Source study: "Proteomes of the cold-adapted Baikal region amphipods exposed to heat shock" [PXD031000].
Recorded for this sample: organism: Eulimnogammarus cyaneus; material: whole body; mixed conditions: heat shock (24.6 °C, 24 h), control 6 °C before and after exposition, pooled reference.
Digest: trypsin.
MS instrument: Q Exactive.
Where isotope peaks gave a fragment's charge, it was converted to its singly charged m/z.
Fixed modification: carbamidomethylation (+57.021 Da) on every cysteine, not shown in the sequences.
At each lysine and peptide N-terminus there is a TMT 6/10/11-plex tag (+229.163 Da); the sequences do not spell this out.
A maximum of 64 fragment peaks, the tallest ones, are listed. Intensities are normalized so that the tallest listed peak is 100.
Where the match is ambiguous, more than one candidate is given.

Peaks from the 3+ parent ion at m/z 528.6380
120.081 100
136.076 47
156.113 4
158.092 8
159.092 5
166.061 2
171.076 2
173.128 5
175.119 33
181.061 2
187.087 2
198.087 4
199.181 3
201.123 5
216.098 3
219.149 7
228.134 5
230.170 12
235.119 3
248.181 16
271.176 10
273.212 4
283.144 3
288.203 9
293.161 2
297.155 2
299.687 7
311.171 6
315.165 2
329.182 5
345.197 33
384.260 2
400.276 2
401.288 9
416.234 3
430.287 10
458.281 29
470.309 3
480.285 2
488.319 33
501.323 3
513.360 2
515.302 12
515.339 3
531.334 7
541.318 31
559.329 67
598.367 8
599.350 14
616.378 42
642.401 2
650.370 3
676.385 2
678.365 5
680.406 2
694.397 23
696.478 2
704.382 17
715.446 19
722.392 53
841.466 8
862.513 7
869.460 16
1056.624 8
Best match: DITYFVQSLLR 0.99
Modifications: only the fixed ones
Elemental formula: C71[13C]4H119N16[15N]O20
Precursor mass error: -0.0 ppm
Neutral mass: 1582.892 Da
Identified fragments:
* 120.081 = immonium F
* 559.329 = b3+
* 722.392 = b4+
* 136.076 = immonium Y
* 616.378 = y5+
* 345.197 = b1+
* 488.319 = y4+
* 175.119 = y1+
* 541.318 = b3-H2O+
* 458.281 = b2+
* 694.397 = a4+
* 715.446 = y6+
* 704.382 = b4-H2O+
* 869.460 = b5+
* 599.350 = y5-NH3+
* 230.170 = tag ion
* 271.176 = y2-NH3+
* 430.287 = a2+
* 288.203 = y2+
* 401.288 = y3+
* 158.092 = y1-NH3+
* 598.367 = y5-H2O+
* 841.466 = a5+
* 531.334 = a3+
* 862.513 = y7+
* 299.687 = y5-H2O++
* 311.171 = int. QSL-H2O
* 201.123 = int. SL
* 329.182 = int. QSL
* 228.134 = int. VQ
* 173.128 = int. SL-CO
* 198.087 = int. QS-H2O
* 470.309 = y4-H2O+
* 216.098 = int. QS
* 297.155 = int. VQS-H2O
* 384.260 = y3-NH3+
* 315.165 = int. VQS